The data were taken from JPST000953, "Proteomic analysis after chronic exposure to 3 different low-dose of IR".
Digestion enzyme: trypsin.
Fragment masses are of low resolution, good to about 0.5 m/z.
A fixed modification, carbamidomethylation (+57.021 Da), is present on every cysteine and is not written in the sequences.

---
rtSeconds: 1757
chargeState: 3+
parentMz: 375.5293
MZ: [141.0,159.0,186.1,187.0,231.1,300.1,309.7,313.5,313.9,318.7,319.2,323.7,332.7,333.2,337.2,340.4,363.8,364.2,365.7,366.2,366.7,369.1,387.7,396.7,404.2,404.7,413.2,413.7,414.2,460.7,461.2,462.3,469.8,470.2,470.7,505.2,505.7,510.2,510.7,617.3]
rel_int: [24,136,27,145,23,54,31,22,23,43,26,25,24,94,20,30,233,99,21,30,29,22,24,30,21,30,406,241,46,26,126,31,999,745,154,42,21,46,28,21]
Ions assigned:
| m/z | ion |
|---|---|
| 333.2 | y3 +SAR |
| 461.2 | y4 +Q |
| 617.3 | y6 +GV |
| 413.2 | y8++ +AH |
| 469.8 | y9++ +L |
| 187.0 | b2 +N(+0.98)A |
| 300.1 | b3 +L |
| 332.7 | b7++ |
| 396.7 | b8++ +Q |
| 159.0 | a2 |
| 462.3 | y4 13C |
What it could be: {"N(+0.98)ALAHGVQSAR": "near certain"}
Mods: deamidation on N1 | Precursor error: -6.5 ppm | Intensity explained: 49% | Backbone bonds with an ion: 5 of 10 | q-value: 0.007